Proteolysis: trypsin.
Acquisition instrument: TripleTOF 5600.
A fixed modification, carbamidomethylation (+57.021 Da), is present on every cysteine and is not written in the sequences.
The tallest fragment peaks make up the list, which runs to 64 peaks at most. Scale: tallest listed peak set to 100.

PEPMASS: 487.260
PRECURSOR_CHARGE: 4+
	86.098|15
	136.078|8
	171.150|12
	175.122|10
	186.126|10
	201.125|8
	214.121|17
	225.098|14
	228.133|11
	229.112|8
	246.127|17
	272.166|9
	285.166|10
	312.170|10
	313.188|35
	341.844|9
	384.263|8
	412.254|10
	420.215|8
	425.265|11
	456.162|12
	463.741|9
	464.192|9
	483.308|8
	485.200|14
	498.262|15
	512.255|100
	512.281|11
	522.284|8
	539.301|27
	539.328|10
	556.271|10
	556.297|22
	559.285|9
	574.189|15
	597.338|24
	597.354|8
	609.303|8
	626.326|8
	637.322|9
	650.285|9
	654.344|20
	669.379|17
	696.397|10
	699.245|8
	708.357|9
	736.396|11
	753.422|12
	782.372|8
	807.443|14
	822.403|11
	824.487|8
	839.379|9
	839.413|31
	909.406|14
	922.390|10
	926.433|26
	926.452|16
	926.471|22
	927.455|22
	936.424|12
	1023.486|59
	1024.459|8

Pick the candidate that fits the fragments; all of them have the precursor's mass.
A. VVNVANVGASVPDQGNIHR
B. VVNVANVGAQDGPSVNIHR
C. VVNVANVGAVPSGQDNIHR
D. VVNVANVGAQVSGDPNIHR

C.

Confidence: 98%
Fragment ions:
y(1) +R 175.122
y(3) +IH 425.265
y(4) +N 539.301
y(5) +D 654.344
y(7) +GQ 839.413
y(7) 2+ 420.215
y(8) +S 926.452
y(9) +P 1023.486
y(9) 2+ 512.255
b(3) +VVN 313.188
b(4) +V 412.254
b(6) +AN 597.338
b(7) +V 696.397
b(8) +G 753.422
y(4)-NH3 522.284
y(8)-NH3 909.406
b(8)-NH3 736.396
b(9)-NH3 807.443
a(2) 171.150
a(4) 384.263
VN-CO internal 186.126
VN internal 214.121
NI internal 228.133
PSGQD internal 485.200
immonium L/I 86.098